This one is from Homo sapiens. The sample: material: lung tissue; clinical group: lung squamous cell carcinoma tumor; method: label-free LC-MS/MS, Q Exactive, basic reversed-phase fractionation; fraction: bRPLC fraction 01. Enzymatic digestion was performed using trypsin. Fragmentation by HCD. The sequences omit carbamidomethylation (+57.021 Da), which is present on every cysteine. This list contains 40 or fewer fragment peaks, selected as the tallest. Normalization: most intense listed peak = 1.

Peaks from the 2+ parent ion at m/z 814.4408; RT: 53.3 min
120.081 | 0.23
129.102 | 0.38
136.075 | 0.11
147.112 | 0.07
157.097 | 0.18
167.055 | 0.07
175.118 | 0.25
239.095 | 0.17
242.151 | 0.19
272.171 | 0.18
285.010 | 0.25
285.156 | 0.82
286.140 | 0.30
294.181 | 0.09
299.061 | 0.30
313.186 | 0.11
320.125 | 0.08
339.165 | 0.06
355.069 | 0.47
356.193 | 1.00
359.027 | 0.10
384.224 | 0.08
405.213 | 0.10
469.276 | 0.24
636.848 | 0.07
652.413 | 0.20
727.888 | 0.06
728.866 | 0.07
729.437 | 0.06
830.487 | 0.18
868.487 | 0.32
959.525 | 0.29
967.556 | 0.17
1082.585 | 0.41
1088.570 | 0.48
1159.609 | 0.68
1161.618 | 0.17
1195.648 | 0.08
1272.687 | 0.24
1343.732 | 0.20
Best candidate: (carb)-IQALAEETAQNLKR (secure)
PTMs: carbamylation on the N-terminus | Mass error: -1.2 ppm | Protein match: Exocyst complex component 8 (EXOC8, Q8IYI6) | Location: 48-61 | Taxon: Homo sapiens | Order not fixed by the main ion series: A9-K13
What each peak is: 175.118: y1; 729.437: y6; 830.487: y7; 959.525: y8; 1088.570: y9; 1159.609: y10; 1272.687: y11; 636.848: y11^2+; 1343.732: y12; 157.097: b1; 285.156: b2; 356.193: b3; 469.276: b4; 727.888: y13-NH3^2+; 339.165: b3-NH3; 129.102: a1; 313.186: internal-QAL; 384.224: internal-QALA